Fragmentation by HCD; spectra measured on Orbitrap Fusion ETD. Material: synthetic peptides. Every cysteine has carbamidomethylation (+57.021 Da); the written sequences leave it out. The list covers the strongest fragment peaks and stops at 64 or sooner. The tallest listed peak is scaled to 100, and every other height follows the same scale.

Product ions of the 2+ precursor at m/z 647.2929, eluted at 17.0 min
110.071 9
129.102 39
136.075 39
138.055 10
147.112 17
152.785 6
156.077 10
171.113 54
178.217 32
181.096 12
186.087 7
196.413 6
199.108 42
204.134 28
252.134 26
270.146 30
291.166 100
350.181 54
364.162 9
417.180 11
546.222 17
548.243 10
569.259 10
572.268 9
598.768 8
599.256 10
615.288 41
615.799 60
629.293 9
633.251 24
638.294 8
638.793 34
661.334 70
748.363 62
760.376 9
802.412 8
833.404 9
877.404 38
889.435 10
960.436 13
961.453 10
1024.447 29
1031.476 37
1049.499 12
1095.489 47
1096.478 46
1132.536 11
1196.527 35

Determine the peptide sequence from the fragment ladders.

The precursor sits at m/z 647.2929 with charge 2+, so the neutral mass is 1292.571 Da.

Take water plus a proton (19.018) as the start and read the y series from the C-terminus:
y1 147.112: +128.094 = K
y2 204.134: +57.022 = G
y3 291.166: +87.032 = S
y(n) 661.334: +370.168 = a gap of unknown composition
y(n) 748.363: +87.029 = S
y(n) 877.404: +129.041 = E
y(n) 1024.447: +147.043 = M(+15.99)
y(n) 1095.489: +71.042 = A
y(n) 1196.527: +101.038 = T
From the last y ion up to MH+: 97.05 = P

b ladder from the N-terminus, baseline proton = 1.007:
b2 199.108: +198.101 = possibly P + T
b3 270.146: +71.038 = A
b4 417.180: +147.034 = M(+15.99)
b5 546.222: +129.042 = E
b6 633.251: +87.029 = S

Sequence with mass gaps: PTAM(ox)ES(370.168 Da)SGK.

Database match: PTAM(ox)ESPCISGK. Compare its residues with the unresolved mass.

370.168 = PC(cam)I (calculated 370.167)
Peptide mass: 1292.574 Da (calculated).

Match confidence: 0.99
Fragment assignments: 129.10 (y1-H2O), 147.11 (y1), 171.11 (a2), 181.10 (b2-H2O), 199.11 (b2), 204.13 (y2), 252.13 (b3-H2O), 270.15 (b3), 291.17 (y3), 417.18 (b4), 546.22 (b5), 548.24 (y10^2), 569.26 (b6-CH4SO), 598.77 (y11^2), 615.29 (prec-CH4SO^2), 615.80 (prec-CH4SO^2+i), 633.25 (b6), 638.29 (prec-H2O^2), 661.33 (y6), 748.36 (y7), 877.40 (y8), 960.44 (y9-CH4SO), 961.45 (y9-CH4SO+i), 1024.45 (y9), 1031.48 (y10-CH4SO), 1095.49 (y10), 1096.48 (y10+i), 1132.54 (y11-CH4SO), 1196.53 (y11)